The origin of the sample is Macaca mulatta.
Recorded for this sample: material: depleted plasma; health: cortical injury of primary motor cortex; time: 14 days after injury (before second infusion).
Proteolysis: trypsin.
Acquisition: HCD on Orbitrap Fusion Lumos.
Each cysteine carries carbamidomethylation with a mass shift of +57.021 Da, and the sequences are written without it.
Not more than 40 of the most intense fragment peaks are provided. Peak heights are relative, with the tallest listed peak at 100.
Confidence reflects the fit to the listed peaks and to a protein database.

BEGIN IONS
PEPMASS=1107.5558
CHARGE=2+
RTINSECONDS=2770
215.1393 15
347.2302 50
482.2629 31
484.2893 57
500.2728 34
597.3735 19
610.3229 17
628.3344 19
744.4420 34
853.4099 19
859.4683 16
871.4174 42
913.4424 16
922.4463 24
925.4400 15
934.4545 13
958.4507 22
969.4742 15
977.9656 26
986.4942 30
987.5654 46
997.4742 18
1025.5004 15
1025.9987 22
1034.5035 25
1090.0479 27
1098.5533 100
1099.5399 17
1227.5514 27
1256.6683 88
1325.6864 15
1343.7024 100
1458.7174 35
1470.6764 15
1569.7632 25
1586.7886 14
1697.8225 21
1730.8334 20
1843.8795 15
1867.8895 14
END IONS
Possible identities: {"ELKEQQDSPGDKDFLHSLK": 0.99}
Mods: none
Elemental formula: C96H152N26O34
Calculated monoisotopic mass: 2213.0964 Da
Error: +0.3 ppm
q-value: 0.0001
Neutral mass: 2213.097 Da
Interpreted peaks: 347.2302 y3, 484.2893 y4, 597.3735 y5, 744.4420 y6, 859.4683 y7, 987.5654 y8, 1256.6683 y11, 1343.7024 y12, 1458.7174 y13, 1586.7886 y14, 1843.8795 y16, 922.4463 y16 2+, 986.4942 y17 2+, 500.2728 b4, 628.3344 b5, 871.4174 b7, 958.4507 b8, 1227.5514 b11, 1470.6764 b13, 1730.8334 b15, 1867.8895 b16, 934.4545 b16 2+, 977.9656 b17 2+, 1034.5035 b18 2+, 1325.6864 y12-H2O, 1569.7632 y14-NH3, 1697.8225 y15-NH3, 913.4424 y16-H2O 2+, 482.2629 b4-H2O, 610.3229 b5-H2O, 853.4099 b7-H2O, 925.4400 b16-H2O 2+, 1025.5004 b18-H2O 2+, 1025.9987 b18-NH3 2+, 215.1393 a2, 1098.5533 p-H2O 2+